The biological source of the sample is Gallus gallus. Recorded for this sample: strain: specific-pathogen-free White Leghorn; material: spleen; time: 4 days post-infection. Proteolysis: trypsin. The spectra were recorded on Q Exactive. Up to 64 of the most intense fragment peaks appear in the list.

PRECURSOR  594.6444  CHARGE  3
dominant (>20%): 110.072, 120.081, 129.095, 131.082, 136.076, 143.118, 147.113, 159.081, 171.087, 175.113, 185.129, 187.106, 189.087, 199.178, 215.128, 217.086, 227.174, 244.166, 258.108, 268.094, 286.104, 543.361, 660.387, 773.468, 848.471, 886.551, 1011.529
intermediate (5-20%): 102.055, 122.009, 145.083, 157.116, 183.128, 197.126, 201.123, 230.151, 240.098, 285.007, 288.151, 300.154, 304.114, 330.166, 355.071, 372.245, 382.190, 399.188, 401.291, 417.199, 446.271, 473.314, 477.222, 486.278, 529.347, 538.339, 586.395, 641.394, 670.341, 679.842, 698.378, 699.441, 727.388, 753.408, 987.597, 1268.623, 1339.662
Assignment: TDIIADAAYC[+45.9877]ILTKPK, probability 99%
Modified residues: methylthio (MMTS) blocking on C10
Molecular formula: C79H132N18O24S2
Calculated mass: 1780.9103 Da
Mass error: +0.6 ppm
Backbone bonds with an ion: 10 of 15
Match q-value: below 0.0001
Protein: Hydroxysteroid dehydrogenase-like protein 2 (HSDL2, A0A8V0XTZ1)
Measured neutral mass: 1780.911 Da
Matched peaks: 217.086 [b2] | 136.076 [imm(Y)] | 244.166 [y2] | 189.087 [a2] | 258.108 [internal ADA] | 848.471 [y7] | 1011.529 [y8] | 147.113 [y1] | 586.395 [y5] | 1339.662 [y12] | 670.341 [y12^2+] | 330.166 [b3] | 473.314 [y4] | 300.154 [internal IAD] | 1268.623 [y11] | 477.222 [internal C[+45.9877]ILT]